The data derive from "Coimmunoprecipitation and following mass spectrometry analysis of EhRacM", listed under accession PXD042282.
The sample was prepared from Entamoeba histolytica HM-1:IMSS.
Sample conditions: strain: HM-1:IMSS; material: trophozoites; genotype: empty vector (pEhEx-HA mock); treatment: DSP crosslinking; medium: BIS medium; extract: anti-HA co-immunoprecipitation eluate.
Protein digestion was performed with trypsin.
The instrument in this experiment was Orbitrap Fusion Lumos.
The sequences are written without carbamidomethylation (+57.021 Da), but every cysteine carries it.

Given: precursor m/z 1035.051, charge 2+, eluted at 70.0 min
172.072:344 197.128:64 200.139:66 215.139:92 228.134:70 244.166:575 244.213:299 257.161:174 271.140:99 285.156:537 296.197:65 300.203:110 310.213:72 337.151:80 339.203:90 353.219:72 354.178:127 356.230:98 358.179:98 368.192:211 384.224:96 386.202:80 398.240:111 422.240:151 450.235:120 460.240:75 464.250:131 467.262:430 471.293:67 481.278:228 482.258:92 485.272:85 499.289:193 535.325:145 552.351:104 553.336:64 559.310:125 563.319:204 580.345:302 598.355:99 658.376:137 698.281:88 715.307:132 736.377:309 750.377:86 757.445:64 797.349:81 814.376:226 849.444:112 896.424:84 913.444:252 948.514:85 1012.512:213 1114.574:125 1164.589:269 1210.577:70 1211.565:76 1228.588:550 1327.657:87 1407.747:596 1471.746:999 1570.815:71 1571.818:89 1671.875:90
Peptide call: GNILTVPLM(ox)NNEVVVTDPK - firm
Modifications: oxidation on M9; Elemental formula: C90H153N23O30S; Calculated mass: 2068.0874 Da; Explained intensity: 54%; Bonds covered: 11 of 18; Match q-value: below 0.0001; Species: Entamoeba histolytica; Order not shown by the fragments: G1-N2, P7-M9, N10-E12, T16-D17, P18-K19
Fragment annotation:
172.072 344 b2
197.128 64 internal VP
200.139 66 internal NI-CO
215.139 92 internal LT
228.134 70 internal NI
244.166 575 y2
244.213 299 ?
257.161 174 a3
271.140 99 ?
285.156 537 b3
296.197 65 ?
300.203 110 ?
310.213 72 internal VPL
337.151 80 ?
339.203 90 ?
353.219 72 ?
354.178 127 ?
356.230 98 ?
358.179 98 internal PLM(ox)
368.192 211 ?
384.224 96 ?
386.202 80 ?
398.240 111 b4
422.240 151 ?
450.235 120 ?
460.240 75 y4
464.250 131 ?
467.262 430 ?
471.293 67 a5
481.278 228 b5-H2O
482.258 92 b5-NH3
485.272 85 ?
499.289 193 b5
535.325 145 ?
552.351 104 ?
553.336 64 ?
559.310 125 y5
563.319 204 ?
580.345 302 b6-H2O
598.355 99 b6
658.376 137 y6
698.281 88 ?
715.307 132 internal PLM(ox)NNE
736.377 309 y13++
750.377 86 ?
757.445 64 y7
797.349 81 ?
814.376 226 ?
849.444 112 ?
896.424 84 ?
913.444 252 ?
948.514 85 ?
1012.512 213 ?
1114.574 125 y10
1164.589 269 ?
1210.577 70 ?
1211.565 76 ?
1228.588 550 ?
1327.657 87 ?
1407.747 596 y13-CH4SO
1471.746 999 y13
1570.815 71 y14
1571.818 89 y14 iso1
1671.875 90 y15